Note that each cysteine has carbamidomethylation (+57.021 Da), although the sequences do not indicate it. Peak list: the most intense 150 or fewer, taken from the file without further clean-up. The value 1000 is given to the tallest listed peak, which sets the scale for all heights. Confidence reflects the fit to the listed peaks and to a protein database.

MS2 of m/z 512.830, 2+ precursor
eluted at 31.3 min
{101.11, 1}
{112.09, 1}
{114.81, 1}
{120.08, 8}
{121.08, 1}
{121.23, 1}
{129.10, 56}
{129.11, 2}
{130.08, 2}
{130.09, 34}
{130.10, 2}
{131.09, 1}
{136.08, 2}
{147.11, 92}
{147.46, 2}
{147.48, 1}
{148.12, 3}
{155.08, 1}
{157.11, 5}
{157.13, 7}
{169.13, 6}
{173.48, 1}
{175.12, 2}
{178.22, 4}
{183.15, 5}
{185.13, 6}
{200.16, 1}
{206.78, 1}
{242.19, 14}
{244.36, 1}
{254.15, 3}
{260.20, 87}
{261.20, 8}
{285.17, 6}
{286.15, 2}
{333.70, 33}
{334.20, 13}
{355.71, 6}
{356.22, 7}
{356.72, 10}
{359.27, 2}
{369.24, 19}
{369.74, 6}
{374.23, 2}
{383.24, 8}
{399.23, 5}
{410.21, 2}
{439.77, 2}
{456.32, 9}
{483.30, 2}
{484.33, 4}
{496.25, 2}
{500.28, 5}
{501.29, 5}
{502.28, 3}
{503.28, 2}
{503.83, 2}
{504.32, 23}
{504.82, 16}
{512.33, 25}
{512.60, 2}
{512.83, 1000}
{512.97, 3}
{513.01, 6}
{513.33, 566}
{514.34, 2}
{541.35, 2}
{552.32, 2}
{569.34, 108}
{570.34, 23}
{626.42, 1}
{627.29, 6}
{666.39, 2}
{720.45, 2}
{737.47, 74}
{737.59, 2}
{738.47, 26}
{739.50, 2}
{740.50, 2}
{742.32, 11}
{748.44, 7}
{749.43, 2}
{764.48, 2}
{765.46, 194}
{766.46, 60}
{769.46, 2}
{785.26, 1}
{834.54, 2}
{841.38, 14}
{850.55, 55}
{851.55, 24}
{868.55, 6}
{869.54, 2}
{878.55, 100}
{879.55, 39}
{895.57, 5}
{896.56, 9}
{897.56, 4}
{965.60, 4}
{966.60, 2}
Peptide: RELLGPVLK, 99%
Modified residues: none | Share of listed intensity explained: 92% | Cleavages seen: 7 of 8 | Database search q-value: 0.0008 | Precursor neutral mass: 1023.645 Da | Stretches of unproven order: L4-G5
Fragment annotation:
| m/z | ion |
|---|---|
| 101.11 | K immonium |
| 112.09 | R-NH3 immonium |
| 129.10 | y_1-H2O |
| 129.11 | a_1 |
| 130.09 | y_1-NH3 |
| 131.09 | y_1-NH3 isotope |
| 147.11 | y_1 |
| 148.12 | y_1 isotope |
| 155.08 | GP internal |
| 242.19 | y_2-H2O |
| 254.15 | GPV internal |
| 260.20 | y_2 |
| 261.20 | y_2 isotope |
| 285.17 | b_5++ |
| 286.15 | b_2 |
| 333.70 | b_6++ |
| 334.20 | b_6++ isotope |
| 356.22 | ELL internal |
| 359.27 | y_3 |
| 374.23 | b_7-H2O++ |
| 383.24 | b_7++ |
| 399.23 | b_3 |
| 439.77 | b_8++ |
| 456.32 | y_4 |
| 503.83 | prec-H2O++ |
| 504.32 | prec-NH3++ |
| 504.82 | prec-NH3++ isotope |
| 512.83 | prec++ |
| 513.33 | prec++ isotope |
| 541.35 | a_5 |
| 552.32 | b_5-NH3 |
| 569.34 | b_5 |
| 570.34 | b_5 isotope |
| 626.42 | y_6 |
| 666.39 | b_6 |
| 737.47 | a_7 |
| 738.47 | a_7 isotope |
| 739.50 | y_7 |
| 740.50 | y_7 isotope |
| 748.44 | b_7-NH3 |
| 749.43 | b_7-NH3 isotope |
| 765.46 | b_7 |
| 766.46 | b_7 isotope |
| 850.55 | a_8 |
| 851.55 | a_8 isotope |
| 868.55 | y_8 |
| 869.54 | y_8 isotope |
| 878.55 | b_8 |
| 879.55 | b_8 isotope |

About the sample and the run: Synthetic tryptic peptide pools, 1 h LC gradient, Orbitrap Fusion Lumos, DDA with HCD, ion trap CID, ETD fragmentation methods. Recorded for this sample: run type: standard; material: synthetic tryptic peptide pool. Fragmentation was carried out by HCD. The peptides are synthetic standards.